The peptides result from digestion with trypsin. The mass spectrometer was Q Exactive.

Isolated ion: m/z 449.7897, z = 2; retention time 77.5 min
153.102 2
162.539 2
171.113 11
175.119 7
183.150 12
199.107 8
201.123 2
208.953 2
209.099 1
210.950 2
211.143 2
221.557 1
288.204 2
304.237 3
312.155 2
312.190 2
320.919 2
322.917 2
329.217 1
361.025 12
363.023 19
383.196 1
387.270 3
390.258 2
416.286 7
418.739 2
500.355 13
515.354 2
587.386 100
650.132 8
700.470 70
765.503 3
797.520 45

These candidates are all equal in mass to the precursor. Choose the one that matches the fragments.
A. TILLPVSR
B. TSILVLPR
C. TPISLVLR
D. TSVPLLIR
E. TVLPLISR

Which one? C, TPISLVLR. Count the b and y ions that match: 2 for A, 2 for B, 9 for C, 3 for D and 3 for E.

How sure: 99%
Peak annotations: a2 (171.113), y1 (175.119), PI-28 internal (183.150), b2 (199.107), IS internal (201.123), PI internal (211.143), y2 (288.204), b3 (312.190), y3 (387.270), y7-18(2+) (390.258), y4 (500.355), y5 (587.386), y6 (700.470), y7 (797.520)